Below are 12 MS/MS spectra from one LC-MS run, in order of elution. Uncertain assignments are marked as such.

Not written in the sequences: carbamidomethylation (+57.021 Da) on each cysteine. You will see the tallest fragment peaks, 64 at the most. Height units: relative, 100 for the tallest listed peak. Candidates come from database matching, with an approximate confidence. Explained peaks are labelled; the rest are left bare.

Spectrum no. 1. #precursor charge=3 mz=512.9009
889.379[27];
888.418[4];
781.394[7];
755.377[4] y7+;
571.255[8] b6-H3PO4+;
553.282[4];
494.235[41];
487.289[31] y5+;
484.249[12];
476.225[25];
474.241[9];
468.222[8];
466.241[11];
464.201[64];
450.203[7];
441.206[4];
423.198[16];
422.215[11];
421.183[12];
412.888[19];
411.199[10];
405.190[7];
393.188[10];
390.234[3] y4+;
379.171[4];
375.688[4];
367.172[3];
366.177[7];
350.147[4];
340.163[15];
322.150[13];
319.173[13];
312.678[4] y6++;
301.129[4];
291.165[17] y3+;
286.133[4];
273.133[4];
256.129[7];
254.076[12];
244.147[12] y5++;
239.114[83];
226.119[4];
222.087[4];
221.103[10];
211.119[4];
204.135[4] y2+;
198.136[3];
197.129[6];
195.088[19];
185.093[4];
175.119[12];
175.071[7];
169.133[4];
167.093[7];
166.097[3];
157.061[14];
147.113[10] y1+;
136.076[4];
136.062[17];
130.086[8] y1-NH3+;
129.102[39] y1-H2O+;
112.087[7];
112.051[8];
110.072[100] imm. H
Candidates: {"DS[+79.9663]SGNKIMHPVSGK": 0.60, "DSS[+79.9663]GNKIMHPVSGK": 0.40}

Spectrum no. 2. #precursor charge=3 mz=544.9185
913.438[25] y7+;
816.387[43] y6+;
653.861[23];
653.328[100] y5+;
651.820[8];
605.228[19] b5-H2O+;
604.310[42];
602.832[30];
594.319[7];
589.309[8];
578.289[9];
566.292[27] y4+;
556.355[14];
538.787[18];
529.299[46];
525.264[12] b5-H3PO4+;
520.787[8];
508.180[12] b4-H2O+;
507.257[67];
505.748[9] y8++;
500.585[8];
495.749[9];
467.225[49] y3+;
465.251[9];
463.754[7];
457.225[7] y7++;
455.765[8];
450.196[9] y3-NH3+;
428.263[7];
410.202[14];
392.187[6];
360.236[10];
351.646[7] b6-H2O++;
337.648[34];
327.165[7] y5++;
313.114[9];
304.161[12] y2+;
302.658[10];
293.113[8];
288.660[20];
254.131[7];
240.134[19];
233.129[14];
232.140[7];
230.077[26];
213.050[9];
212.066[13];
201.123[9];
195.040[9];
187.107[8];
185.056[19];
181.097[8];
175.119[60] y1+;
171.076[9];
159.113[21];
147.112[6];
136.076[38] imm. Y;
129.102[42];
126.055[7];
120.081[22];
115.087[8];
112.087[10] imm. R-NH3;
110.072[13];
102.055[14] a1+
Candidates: {"ESKT[+79.9663]PPPYSVYER": 0.50, "ES[+79.9663]KTPPPYSVYER": 0.50}

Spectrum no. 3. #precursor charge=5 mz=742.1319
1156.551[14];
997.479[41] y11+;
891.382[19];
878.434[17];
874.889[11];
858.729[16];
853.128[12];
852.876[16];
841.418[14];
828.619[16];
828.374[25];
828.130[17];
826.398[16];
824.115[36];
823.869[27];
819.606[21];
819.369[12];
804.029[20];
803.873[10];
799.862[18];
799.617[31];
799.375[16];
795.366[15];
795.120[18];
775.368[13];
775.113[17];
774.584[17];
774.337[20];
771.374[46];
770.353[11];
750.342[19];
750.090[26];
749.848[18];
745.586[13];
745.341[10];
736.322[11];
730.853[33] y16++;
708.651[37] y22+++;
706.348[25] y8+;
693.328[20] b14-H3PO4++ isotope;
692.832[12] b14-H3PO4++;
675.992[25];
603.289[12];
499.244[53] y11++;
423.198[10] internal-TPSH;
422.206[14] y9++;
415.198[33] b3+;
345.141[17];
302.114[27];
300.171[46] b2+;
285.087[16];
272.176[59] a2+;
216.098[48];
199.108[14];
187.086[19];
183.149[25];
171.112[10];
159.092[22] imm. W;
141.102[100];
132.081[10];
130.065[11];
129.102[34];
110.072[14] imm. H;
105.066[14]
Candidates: {"IWDPTPSHT[+79.9663]PAGAATPGRGDT[+79.9663]PGHATPGHGGATSSAR": 0.10, "IWDPT[+79.9663]PSHTPAGAATPGRGDT[+79.9663]PGHATPGHGGATSSAR": 0.10, "IWDPTPSHT[+79.9663]PAGAAT[+79.9663]PGRGDTPGHATPGHGGATSSAR": 0.05, "IWDPT[+79.9663]PSHT[+79.9663]PAGAATPGRGDTPGHATPGHGGATSSAR": 0.05}

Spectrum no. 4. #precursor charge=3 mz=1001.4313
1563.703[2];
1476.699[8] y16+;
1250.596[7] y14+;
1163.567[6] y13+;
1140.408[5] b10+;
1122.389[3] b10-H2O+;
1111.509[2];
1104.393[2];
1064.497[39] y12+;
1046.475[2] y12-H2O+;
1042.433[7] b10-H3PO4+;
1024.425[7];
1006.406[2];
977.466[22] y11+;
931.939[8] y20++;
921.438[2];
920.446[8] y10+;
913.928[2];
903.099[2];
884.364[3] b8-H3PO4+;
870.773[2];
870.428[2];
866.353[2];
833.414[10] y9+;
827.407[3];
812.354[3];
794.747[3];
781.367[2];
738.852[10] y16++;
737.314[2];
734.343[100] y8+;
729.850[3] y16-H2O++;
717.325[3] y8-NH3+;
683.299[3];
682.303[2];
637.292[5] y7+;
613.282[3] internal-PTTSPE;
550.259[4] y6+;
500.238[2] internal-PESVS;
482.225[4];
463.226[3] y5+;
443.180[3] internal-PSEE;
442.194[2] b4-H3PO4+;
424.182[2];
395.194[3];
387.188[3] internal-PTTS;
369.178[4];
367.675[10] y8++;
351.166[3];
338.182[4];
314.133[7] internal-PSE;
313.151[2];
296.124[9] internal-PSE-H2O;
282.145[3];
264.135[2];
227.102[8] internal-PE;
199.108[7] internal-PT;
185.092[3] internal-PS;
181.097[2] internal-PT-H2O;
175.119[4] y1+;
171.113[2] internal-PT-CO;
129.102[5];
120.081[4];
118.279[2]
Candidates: {"EDKS[+79.9663]PSEESAPTTSPESVSGSVPSSGSSGR": 0.65, "EDKSPS[+79.9663]EESAPTTSPESVSGSVPSSGSSGR": 0.25, "EDKSPSEES[+79.9663]APTTSPESVSGSVPSSGSSGR": 0.10}

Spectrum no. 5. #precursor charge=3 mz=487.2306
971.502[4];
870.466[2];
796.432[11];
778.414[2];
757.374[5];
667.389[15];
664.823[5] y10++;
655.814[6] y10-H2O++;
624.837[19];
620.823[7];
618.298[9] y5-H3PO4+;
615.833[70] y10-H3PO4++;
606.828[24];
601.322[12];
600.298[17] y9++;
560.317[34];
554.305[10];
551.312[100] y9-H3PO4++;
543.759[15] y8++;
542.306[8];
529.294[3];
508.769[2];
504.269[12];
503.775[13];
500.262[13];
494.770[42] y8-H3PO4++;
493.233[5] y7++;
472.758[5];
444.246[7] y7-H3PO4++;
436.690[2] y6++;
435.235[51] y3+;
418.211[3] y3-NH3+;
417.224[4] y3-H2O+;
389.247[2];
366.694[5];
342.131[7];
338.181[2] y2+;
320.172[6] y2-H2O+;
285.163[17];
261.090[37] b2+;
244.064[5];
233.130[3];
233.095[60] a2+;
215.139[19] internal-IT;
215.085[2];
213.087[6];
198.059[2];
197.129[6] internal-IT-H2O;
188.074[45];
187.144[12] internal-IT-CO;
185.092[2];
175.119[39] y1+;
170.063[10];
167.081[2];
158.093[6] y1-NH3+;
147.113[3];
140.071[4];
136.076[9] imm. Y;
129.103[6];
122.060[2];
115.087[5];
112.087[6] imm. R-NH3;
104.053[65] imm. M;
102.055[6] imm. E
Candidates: {"MEITIRNS[+79.9663]PYR": 0.99}
Monoisotopic mass: 1458.6691 Da
Intensity explained: 65%

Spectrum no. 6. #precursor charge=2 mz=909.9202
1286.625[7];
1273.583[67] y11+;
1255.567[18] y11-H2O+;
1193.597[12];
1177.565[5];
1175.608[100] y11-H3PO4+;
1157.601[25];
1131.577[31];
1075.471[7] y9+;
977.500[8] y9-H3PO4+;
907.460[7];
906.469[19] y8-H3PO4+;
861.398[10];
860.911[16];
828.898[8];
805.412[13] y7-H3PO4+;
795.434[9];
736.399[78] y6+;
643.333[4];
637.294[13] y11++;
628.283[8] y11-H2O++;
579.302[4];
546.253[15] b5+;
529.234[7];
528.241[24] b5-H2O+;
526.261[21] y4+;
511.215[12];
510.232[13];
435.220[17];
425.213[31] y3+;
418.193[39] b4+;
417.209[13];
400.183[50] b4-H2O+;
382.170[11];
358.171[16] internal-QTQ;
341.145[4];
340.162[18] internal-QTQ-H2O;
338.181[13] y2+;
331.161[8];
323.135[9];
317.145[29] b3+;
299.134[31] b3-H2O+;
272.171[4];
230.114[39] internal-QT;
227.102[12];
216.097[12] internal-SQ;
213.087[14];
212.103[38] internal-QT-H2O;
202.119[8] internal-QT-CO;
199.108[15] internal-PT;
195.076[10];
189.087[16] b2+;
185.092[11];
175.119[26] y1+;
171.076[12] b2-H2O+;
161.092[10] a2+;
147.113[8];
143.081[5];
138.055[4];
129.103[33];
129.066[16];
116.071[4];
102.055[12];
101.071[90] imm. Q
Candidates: {"TSQTQPTATS[+79.9663]PLTSYR": 0.98}
Monoisotopic mass: 1817.8197 Da
Intensity explained: 71%

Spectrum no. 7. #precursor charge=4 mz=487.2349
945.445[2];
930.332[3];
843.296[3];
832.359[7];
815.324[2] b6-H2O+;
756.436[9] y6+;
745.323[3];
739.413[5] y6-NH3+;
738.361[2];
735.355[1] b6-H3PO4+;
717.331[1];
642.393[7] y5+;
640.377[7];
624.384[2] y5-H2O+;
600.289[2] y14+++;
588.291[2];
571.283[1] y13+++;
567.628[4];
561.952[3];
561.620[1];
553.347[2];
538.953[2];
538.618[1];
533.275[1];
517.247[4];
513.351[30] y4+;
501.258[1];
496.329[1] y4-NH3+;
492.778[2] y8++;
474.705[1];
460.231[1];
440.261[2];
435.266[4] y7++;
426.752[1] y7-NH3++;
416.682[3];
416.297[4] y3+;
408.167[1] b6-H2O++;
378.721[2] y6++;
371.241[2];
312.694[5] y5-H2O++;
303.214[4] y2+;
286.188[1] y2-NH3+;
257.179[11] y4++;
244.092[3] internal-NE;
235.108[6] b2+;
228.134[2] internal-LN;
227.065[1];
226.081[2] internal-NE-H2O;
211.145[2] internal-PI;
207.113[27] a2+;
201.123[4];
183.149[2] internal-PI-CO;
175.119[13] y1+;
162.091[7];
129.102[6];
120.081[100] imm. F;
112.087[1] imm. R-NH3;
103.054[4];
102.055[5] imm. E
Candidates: {"FSFRS[+79.9663]QEDLNEPIKR": 0.90, "FS[+79.9663]FRSQEDLNEPIKR": 0.10}
Monoisotopic mass: 1944.9095 Da
Intensity explained: 76%

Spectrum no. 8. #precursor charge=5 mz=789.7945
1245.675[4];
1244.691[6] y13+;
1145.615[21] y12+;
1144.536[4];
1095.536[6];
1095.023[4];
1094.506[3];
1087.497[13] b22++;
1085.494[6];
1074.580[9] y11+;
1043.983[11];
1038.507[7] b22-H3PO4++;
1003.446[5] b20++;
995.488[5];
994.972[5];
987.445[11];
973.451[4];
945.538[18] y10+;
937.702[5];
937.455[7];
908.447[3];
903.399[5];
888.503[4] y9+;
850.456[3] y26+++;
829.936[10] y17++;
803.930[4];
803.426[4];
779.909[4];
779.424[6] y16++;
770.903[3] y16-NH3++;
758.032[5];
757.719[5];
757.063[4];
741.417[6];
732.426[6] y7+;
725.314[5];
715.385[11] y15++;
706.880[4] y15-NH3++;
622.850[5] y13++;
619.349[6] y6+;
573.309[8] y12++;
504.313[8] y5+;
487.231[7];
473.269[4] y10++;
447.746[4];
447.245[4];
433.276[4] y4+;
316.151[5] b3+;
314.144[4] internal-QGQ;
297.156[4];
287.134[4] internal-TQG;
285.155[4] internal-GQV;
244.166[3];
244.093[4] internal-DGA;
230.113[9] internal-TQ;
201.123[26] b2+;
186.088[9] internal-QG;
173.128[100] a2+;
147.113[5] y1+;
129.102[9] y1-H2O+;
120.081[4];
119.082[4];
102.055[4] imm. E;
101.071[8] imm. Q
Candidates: {"SLDGAAAVDSADRS[+79.9663]PRPTSAPAITQGQVAEGGVLDASAKK": 0.55, "SLDGAAAVDSADRSPRPTS[+79.9663]APAITQGQVAEGGVLDASAKK": 0.15, "SLDGAAAVDS[+79.9663]ADRSPRPTSAPAITQGQVAEGGVLDASAKK": 0.15, "SLDGAAAVDSADRSPRPT[+79.9663]SAPAITQGQVAEGGVLDASAKK": 0.10}

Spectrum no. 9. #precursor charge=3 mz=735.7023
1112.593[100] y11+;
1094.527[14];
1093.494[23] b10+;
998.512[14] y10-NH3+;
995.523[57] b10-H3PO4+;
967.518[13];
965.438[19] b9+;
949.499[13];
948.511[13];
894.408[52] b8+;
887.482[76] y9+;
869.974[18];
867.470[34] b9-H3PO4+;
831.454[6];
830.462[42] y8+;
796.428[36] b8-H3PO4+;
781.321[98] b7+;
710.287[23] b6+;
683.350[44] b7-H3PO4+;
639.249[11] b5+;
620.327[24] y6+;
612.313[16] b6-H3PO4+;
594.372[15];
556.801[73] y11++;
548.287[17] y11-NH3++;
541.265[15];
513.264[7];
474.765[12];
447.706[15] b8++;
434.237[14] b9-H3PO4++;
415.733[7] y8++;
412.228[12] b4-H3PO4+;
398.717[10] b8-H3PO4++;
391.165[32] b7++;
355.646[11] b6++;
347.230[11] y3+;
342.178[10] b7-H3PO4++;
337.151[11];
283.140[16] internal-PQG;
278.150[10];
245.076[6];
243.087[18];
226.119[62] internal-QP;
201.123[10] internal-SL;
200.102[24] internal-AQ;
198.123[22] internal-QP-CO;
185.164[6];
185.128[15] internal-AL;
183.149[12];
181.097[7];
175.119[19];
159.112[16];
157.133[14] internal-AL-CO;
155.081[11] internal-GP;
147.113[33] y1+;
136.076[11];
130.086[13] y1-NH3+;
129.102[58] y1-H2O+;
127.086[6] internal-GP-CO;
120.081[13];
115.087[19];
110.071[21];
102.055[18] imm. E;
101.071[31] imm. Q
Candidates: {"RS[+79.9663]VSEAALAQPQGPLGTDSLK": 0.50, "RSVS[+79.9663]EAALAQPQGPLGTDSLK": 0.50}

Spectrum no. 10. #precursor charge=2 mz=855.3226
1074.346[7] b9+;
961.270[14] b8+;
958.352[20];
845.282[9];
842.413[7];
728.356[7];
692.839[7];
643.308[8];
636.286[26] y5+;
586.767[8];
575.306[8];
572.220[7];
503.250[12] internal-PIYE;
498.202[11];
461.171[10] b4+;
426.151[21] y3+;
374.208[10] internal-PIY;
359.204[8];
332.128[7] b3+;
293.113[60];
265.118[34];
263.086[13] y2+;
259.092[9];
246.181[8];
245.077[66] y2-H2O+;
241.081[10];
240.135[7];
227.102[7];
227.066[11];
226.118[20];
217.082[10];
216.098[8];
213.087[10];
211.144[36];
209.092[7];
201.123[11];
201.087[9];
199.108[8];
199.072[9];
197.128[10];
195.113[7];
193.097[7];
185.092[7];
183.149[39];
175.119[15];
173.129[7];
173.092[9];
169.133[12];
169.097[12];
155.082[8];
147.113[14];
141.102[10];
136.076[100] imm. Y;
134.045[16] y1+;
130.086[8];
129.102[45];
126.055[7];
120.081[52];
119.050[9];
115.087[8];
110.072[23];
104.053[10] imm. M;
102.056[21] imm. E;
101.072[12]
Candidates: {"MAEESS[+79.9663]MDLPIYED": 0.55, "MAEES[+79.9663]SMDLPIYED": 0.45}

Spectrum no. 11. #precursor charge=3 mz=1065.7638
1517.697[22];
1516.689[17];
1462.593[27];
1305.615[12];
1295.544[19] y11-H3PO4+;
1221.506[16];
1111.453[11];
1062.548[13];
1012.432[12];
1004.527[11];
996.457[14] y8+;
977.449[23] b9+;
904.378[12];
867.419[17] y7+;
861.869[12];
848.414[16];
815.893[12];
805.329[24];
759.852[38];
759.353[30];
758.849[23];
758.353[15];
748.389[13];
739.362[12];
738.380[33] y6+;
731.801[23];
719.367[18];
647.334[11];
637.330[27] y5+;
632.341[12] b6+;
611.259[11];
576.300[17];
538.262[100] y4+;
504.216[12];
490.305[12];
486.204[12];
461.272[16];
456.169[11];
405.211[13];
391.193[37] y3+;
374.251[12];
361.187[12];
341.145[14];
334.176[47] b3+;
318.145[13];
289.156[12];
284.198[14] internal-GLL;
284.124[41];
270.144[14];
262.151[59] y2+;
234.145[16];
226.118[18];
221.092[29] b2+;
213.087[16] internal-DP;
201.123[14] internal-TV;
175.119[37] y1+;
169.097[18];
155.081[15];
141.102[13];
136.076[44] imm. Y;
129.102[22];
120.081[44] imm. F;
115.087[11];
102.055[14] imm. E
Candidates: {"YGLLANTEDPTEM[+15.9949]AS[+79.9663]LDS[+79.9663]DEETVFESR": 0.85, "YGLLANTEDPT[+79.9663]EM[+15.9949]ASLDS[+79.9663]DEETVFESR": 0.10}
Monoisotopic mass: 3194.2564 Da
Intensity explained: 45%

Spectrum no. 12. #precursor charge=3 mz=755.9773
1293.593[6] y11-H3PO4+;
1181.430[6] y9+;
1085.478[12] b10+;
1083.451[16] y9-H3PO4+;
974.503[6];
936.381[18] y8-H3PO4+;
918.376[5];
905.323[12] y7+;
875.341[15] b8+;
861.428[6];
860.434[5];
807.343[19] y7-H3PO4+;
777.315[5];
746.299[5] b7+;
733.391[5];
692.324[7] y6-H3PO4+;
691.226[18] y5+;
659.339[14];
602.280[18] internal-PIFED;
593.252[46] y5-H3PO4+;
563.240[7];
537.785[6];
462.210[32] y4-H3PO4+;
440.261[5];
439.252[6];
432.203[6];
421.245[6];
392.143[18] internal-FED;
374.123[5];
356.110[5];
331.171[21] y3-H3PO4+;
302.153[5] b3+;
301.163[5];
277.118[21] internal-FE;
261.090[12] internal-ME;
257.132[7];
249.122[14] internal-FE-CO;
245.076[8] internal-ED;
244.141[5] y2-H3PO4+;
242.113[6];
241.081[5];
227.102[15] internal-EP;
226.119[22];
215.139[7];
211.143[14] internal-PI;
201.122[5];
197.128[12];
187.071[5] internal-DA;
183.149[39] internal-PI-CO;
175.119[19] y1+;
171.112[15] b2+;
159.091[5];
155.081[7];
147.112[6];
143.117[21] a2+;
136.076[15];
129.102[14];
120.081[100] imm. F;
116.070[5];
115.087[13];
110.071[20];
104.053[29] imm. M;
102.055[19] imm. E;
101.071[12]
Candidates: {"GLMEEDAEPIFEDVMMSS[+79.9663]R": 0.85, "GLMEEDAEPIFEDVMMS[+79.9663]SR": 0.10}
Monoisotopic mass: 2264.9041 Da
Intensity explained: 70%

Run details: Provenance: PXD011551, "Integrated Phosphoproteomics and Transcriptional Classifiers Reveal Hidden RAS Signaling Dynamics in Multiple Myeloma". The sample was sourced from Homo sapiens. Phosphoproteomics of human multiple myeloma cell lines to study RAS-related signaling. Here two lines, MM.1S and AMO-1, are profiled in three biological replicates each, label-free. The sample: health: multiple myeloma; strain: MM.1S; extract: phosphopeptide enrichment (Fe3+-IMAC). Protease: trypsin. The peptide ions were fragmented by HCD; the mass spectrometer was Q Exactive Plus.